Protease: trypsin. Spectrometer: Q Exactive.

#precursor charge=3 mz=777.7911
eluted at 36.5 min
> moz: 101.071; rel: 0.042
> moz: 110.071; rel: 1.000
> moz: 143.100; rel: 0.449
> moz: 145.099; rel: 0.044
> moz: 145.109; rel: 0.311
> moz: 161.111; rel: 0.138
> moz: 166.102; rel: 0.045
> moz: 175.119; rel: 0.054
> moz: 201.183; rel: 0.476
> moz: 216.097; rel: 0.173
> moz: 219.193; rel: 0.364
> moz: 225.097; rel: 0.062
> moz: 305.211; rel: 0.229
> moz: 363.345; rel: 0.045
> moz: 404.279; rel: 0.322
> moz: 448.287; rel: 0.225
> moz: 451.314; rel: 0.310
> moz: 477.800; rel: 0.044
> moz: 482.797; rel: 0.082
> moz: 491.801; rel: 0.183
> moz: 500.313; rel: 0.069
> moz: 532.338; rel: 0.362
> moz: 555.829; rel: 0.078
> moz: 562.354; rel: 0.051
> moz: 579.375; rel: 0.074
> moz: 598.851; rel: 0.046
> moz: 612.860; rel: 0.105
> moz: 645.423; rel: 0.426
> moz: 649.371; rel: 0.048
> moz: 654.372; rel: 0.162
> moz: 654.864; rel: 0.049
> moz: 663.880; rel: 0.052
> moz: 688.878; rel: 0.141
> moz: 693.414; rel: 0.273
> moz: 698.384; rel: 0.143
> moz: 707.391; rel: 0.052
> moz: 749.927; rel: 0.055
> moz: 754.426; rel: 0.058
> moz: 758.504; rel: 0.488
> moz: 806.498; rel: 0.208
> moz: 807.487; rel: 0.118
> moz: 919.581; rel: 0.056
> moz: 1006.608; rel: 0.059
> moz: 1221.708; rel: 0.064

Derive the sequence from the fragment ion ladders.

Converting the precursor at m/z 777.7911 (3+) to neutral mass gives 2330.351 Da.

y ions in order from the C-terminus, measured from water plus a proton (19.018):
y1 451.314: +432.296 = K(+304.21)
y2 579.375: +128.061 = Q
y3 693.414: +114.039 = N
y4 806.498: +113.084 = L/I
y5 919.581: +113.083 = L/I
y6 1006.608: +87.027 = S
y8 1221.708: +215.100 = a gap, perhaps N + T, or Q + S
From the last y ion up to MH+: 1109.65 = a gap of unknown composition

With a proton (1.007) as the starting point, the b ladder from the N-terminus reads:
b1 404.279: +403.272 = V with the terminal +304.21
b2 532.338: +128.059 = Q
b3 645.423: +113.085 = L/I
b4 758.504: +113.081 = L/I

Joining the ladders at b 758.504 and y 1221.708: 352.15 = a gap of unknown composition

From these steps alone: (+304.21)-VQLL[352.15 Da][215.100 Da]SLLNQK(+304.21). Leu and Ile weigh the same, so both are written L.

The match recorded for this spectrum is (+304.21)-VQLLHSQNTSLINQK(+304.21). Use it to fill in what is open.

352.15: HSQ, 352.150 by calculation
215.100: NT, 215.091 by calculation
The peptide's calculated mass is 2330.353 Da.

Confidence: 0.99
Peak labels:
mz,ion
101.071,imm Q
110.071,imm H
216.097,internal-SQ
225.097,internal-HS
305.211,cleaved tag
404.279,b1
448.287,b5²⁺
451.314,y1
482.797,b6-H2O²⁺
491.801,b6²⁺
532.338,b2
555.829,b7²⁺
562.354,y2-NH3
579.375,y2
612.860,b8²⁺
645.423,b3
654.372,b9-H2O²⁺
654.864,b9-NH3²⁺
693.414,y3
698.384,b10-NH3²⁺
754.426,b11-H2O²⁺
758.504,b4
806.498,y4
919.581,y5
1006.608,y6
1221.708,y8